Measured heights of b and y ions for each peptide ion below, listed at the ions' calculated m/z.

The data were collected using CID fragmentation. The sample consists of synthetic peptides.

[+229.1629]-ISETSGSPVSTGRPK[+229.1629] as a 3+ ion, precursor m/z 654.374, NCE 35
- 237.17;1 [y2^2]
- 315.22;11 [y3^2]
- 343.25;19 [b1]
- 376.28;7 [y1]
- 394.25;2 [y5^2]
- 430.29;6 [b2]
- 437.77;8 [y6^2]
- 473.33;46 [y2]
- 535.83;21 [y8^2]
- 559.33;19 [b3]
- 579.35;6 [y9^2]
- 607.86;8 [y10^2]
- 660.38;5 [b4]
- 686.45;5 [y4]
- 701.90;36 [y12^2]
- 744.90;20 [b13^2]
- 747.41;7 [b5]
- 766.42;16 [y13^2]
- 787.50;7 [y5]
- 793.42;4 [b14^2]
- 804.43;7 [b6]
- 809.93;100 [y14^2]
- 874.53;12 [y6]
- 891.46;26 [b7]
- 973.60;2 [y7]
- 1070.65;12 [y8]
- 1087.58;8 [b9]
- 1157.68;2 [y9]
- 1174.62;3 [b10]
- 1214.71;2 [y10]
- 1301.74;2 [y11]
- 1332.68;2 [b12]

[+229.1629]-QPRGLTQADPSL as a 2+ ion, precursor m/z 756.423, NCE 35
- 316.19;1 [y3]
- 358.23;2 [b1]
- 541.32;1 [b8^2]
- 577.81;1 [y11^2]
- 598.83;100 [b9^2]
- 668.40;3 [b4]
- 690.88;7 [b11^2]
- 1154.62;2 [y11]
- 1196.66;4 [b9]

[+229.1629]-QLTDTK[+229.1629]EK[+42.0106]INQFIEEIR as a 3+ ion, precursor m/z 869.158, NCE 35
- 288.20;11 [y2]
- 330.19;4 [y5^2]
- 358.23;10 [b1]
- 417.25;6 [y3]
- 467.75;1 [y7^2]
- 471.31;8 [b2]
- 546.29;5 [y4]
- 572.36;4 [b3]
- 573.35;8 [b6^2]
- 637.87;15 [b7^2]
- 659.37;5 [y5]
- 666.37;1 [y10^2]
- 687.39;51 [b4]
- 722.92;33 [b8^2]
- 730.89;1 [y11^2]
- 779.47;35 [b9^2]
- 788.44;5 [b5]
- 806.44;9 [y6]
- 836.49;20 [b10^2]
- 900.52;19 [b11^2]
- 909.52;5 [y12^2]
- 934.50;5 [y7]
- 960.04;100 [y13^2]
- 974.05;22 [b12^2]
- 1017.56;4 [y14^2]
- 1030.59;24 [b13^2]
- 1048.54;13 [y8]
- 1068.08;4 [y15^2]
- 1095.11;8 [b14^2]
- 1124.62;22 [y16^2]
- 1145.69;5 [b6]
- 1159.64;41 [b15^2]
- 1161.63;9 [y9]
- 1216.18;10 [b16^2]
- 1274.74;2 [b7]
- 1331.73;4 [y10]
- 1460.77;4 [y11]
- 1557.93;2 [b9]

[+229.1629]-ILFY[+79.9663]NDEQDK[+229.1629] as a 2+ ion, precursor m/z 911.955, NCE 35
- 343.25;7 [b1]
- 376.28;18 [y1]
- 456.34;5 [b2]
- 489.24;3 [y6^2]
- 491.30;3 [y2]
- 603.41;3 [b3]
- 619.36;3 [y3]
- 684.29;1 [y8^2]
- 740.83;2 [y9^2]
- 748.40;9 [y4]
- 846.44;4 [b4]
- 863.43;100 [y5]
- 960.48;3 [b5]
- 977.47;3 [y6]
- 1075.51;9 [b6]
- 1204.55;2 [b7]
- 1220.50;3 [y7]
- 1332.61;2 [b8]
- 1367.57;8 [y8]
- 1447.63;9 [b9]
- 1480.66;6 [y9]

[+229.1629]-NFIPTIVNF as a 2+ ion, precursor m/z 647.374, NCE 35
- 280.13;29 [y2]
- 344.21;2 [b1]
- 379.20;20 [y3]
- 491.28;32 [b2]
- 492.28;6 [y4]
- 593.33;1 [y5]
- 604.37;100 [b3]
- 690.38;63 [y6]
- 802.47;11 [b5]
- 803.47;4 [y7]
- 915.55;61 [b6]
- 1014.62;76 [b7]
- 1128.66;2 [b8]

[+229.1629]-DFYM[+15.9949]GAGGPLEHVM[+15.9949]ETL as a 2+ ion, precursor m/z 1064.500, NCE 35
- 345.20;18 [b1]
- 492.27;11 [b2]
- 509.23;4 [y4]
- 608.30;4 [y5]
- 655.33;18 [b3]
- 737.34;4 [y14^2]
- 745.35;36 [y6]
- 760.86;96 [b12^2]
- 802.36;14 [b4]
- 810.39;100 [b13^2]
- 818.87;7 [y15^2]
- 859.39;7 [b5]
- 874.40;14 [y7]
- 883.91;68 [b14^2]
- 892.41;14 [y16^2]
- 930.42;43 [b6]
- 948.43;100 [b15^2]
- 987.44;29 [b7]
- 998.95;64 [b16^2]
- 1044.47;29 [b8]
- 1084.53;11 [y9]
- 1141.52;11 [b9]
- 1198.58;18 [y11]
- 1254.60;36 [b10]
- 1269.61;4 [y12]
- 1326.64;11 [y13]
- 1383.65;64 [b11]
- 1473.67;7 [y14]
- 1520.70;14 [b12]
- 1619.77;11 [b13]
- 1636.73;4 [y15]
- 1783.80;7 [y16]